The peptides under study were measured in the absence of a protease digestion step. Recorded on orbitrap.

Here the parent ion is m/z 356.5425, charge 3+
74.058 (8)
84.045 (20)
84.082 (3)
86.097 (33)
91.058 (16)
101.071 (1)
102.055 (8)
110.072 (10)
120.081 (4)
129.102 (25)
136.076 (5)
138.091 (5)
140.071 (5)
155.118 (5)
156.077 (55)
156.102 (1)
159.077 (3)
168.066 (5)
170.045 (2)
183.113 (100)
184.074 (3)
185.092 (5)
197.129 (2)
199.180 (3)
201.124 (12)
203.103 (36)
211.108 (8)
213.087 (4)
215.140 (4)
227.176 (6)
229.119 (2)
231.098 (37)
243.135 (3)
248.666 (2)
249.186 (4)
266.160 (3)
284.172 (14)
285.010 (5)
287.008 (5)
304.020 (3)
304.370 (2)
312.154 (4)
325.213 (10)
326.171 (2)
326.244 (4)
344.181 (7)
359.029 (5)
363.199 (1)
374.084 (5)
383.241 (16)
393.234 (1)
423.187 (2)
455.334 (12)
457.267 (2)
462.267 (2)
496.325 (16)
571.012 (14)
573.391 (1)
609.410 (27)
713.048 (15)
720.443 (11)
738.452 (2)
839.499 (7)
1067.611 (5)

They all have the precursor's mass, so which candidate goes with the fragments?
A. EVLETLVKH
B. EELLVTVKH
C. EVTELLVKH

C - EVTELLVKH. b and y ions matched: 7 for A, 3 for B and 9 for C.

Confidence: 99%
Explained peaks: 84.045 Imm-E-H2O, 84.082 Imm-K-NH3, 86.097 Imm-L/I, 102.055 a1, 110.072 Imm-H, 156.077 y1, 201.124 a2, 211.108 b2-H2O, 229.119 b2, 248.666 y4++, 266.160 y2-H2O, 284.172 y2, 312.154 b3-H2O, 326.171 int(TEL-H2O), 326.244 int(LLV), 344.181 int(TEL), 383.241 y3, 457.267 int(TELL), 496.325 y4, 609.410 y5, 720.443 y6-H2O, 738.452 y6, 839.499 y7, 1067.611 prec